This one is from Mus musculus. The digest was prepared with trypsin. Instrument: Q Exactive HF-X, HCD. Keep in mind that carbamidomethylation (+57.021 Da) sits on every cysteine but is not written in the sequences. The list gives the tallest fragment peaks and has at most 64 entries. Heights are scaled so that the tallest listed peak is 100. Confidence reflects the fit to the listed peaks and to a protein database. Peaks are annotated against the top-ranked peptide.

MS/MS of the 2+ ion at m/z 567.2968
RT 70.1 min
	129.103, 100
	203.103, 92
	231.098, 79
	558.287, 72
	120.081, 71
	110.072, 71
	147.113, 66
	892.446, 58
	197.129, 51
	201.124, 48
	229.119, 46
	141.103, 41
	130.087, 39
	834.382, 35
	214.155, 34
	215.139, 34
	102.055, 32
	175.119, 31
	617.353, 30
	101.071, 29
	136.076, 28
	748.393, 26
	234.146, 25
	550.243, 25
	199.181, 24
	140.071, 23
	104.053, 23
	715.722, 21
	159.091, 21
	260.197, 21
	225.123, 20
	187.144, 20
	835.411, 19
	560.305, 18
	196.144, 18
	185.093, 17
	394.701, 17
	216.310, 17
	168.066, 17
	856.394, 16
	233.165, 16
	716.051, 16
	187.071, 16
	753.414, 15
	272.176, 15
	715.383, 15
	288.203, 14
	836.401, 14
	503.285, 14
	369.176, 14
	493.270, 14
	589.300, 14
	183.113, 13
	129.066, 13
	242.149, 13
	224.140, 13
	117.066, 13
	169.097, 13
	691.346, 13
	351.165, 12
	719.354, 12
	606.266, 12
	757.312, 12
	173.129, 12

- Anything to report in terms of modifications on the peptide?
  None to report.

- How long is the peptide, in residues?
  It contains 10 residues.

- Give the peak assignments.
  a1 (101.071); immonium E (102.055); immonium M (104.053); y1-H2O (129.103); y1-NH3 (130.087); y1 (147.113); a2 (214.155); b2-H2O (224.140); b2-NH3 (225.123); b2 (242.149); y2 (260.197); b4-NH3 (369.176); parent-H2O²⁺ (558.287); y5 (617.353); y6 (748.393); b7-H2O (757.312); b8-H2O (856.394); y8 (892.446)

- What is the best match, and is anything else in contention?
  QLGSMEEVLK
Reliability: high, 99%

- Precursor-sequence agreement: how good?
  Calc. m/z 567.2972, error -0.7 ppm.

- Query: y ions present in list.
  y1, y2, y5, y6 and y8.

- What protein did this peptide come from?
  Fibroleukin (Fgl2, P12804), residues 69 to 78.